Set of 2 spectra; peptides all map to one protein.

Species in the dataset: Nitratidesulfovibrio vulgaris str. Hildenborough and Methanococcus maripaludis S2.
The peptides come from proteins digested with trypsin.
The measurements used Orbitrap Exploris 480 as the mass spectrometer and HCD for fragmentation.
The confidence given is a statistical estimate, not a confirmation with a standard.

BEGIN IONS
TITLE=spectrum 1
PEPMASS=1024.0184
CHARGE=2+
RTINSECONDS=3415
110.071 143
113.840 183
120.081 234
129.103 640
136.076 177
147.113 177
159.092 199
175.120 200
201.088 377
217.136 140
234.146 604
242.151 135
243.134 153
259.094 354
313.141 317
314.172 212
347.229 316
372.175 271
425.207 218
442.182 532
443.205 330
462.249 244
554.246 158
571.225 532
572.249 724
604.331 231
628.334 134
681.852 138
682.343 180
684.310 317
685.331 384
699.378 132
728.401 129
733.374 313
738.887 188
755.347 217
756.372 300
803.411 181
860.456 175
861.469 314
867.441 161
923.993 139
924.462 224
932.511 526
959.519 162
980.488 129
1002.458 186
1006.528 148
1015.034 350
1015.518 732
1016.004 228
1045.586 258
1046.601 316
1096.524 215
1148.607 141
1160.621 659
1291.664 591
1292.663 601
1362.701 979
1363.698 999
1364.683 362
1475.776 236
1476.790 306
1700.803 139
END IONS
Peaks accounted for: y1 at 147.113 | y2 at 234.146 | y3 at 347.229 | y4 at 462.249 | y6 at 604.331 | y7 at 733.374 | y8 at 861.469 | y9 at 932.511 | y10 at 1045.586 | y11 at 1160.621 | y12 at 1291.664 | y13 at 1362.701 | y13^2+ at 681.852 | y14 at 1475.776 | y16^2+ at 867.441 | y17^2+ at 923.993 | b2 at 201.088 | b3 at 314.172 | b5 at 572.249 | b6 at 685.331 | b7 at 756.372 | b9 at 1002.458 | b16 at 1700.803 | y1-H2O at 129.103 | b4-H2O at 425.207 | b5-H2O at 554.246 | p-NH3^2+ at 1015.518 | int. LE at 243.134 | int. EE at 259.094 | int. LEE at 372.175 | y12 M+1 at 1292.663 | y13 M+1 at 1363.698 | y14 M+1 at 1476.790
Call: EALEEIAMDIAKEAADLSK
Confidence: 0.99

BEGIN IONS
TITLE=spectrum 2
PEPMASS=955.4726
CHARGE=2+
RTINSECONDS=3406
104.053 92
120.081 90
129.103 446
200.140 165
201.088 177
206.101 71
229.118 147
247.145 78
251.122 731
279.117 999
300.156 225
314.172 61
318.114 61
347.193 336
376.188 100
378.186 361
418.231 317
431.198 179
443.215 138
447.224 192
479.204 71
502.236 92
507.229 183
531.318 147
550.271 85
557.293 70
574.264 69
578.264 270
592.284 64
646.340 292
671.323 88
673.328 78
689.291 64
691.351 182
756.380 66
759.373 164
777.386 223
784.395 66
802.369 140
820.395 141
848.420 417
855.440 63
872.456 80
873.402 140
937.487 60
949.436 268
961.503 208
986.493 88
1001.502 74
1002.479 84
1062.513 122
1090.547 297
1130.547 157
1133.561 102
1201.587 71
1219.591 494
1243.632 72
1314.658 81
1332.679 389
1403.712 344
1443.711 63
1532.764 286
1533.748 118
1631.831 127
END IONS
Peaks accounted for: y3 at 347.193 | y4 at 418.231 | y5 at 531.318 | y6 at 646.340 | y7 at 777.386 | y8 at 848.420 | y9 at 961.503 | y10 at 1090.547 | y11 at 1219.591 | y12 at 1332.679 | y13 at 1403.712 | y14 at 1532.764 | y15 at 1631.831 | b2 at 279.117 | b3 at 378.186 | b4 at 507.229 | b5 at 578.264 | b6 at 691.351 | b7 at 820.395 | b8 at 949.436 | b9 at 1062.513 | b10 at 1133.561 | y2-H2O at 201.088 | y7-H2O at 759.373 | y11-H2O at 1201.587 | y12-H2O at 1314.658 | a2 at 251.122 | a5 at 550.271 | int. AK at 200.140 | int. VE at 229.118 | int. FV at 247.145 | int. VEA at 300.156 | int. EAL at 314.172 | int. AMD at 318.114 | int. FVE at 376.188 | int. IAMD at 431.198 | int. EALE at 443.215 | int. FVEA at 447.224 | immonium M at 104.053 | immonium F at 120.081
Call: MFVEALEEIAMDIAKEA
Confidence: 0.99

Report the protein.
Archaeal histone A (HMmA, Q6M085, Methanococcus maripaludis).

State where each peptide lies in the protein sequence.
MFVEALEEIAMDIAKEA (28-44), EALEEIAMDIAKEAADLSK (31-49).

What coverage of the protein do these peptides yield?
Residue count: 22 covered of 67 total (33%).